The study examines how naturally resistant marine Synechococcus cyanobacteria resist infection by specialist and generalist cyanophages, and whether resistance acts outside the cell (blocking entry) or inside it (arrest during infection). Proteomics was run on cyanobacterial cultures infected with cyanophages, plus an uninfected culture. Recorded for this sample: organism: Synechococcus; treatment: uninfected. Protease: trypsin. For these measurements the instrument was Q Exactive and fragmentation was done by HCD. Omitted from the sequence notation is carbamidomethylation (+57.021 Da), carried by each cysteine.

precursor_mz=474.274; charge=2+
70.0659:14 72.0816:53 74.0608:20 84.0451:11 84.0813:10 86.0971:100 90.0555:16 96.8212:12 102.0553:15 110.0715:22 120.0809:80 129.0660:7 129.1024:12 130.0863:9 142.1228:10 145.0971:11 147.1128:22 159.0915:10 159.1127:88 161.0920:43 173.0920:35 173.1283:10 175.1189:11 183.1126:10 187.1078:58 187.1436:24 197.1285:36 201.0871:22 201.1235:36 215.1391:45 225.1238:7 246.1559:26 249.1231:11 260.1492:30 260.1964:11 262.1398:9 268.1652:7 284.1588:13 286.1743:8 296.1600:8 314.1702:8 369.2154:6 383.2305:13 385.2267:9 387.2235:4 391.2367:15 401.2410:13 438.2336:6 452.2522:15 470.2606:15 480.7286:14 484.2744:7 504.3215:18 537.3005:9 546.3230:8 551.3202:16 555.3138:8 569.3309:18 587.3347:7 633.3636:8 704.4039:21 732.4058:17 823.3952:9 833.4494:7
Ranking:
#1 SVVTTVVTAA | 99%
Molecular formula: C41H74N10O15 | Calculated monoisotopic mass: 946.5335 Da | Intensity explained: 29% | Backbone bonds with an ion: 7 of 9 | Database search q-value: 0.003 | Stretches of unproven order: S1-V2, T5-V6
Peak assignments: y1 = 90.06; y2 = 161.09; y3 = 262.14; b2 = 187.11; b3 = 286.17; b4 = 387.22; b6 = 587.33; b3-H2O = 268.17; b4-H2O = 369.22; b5-H2O = 470.26; b6-H2O = 569.33; a2 = 159.11; internal VVTT = 401.24; imm(V) = 72.08; imm(T) = 74.06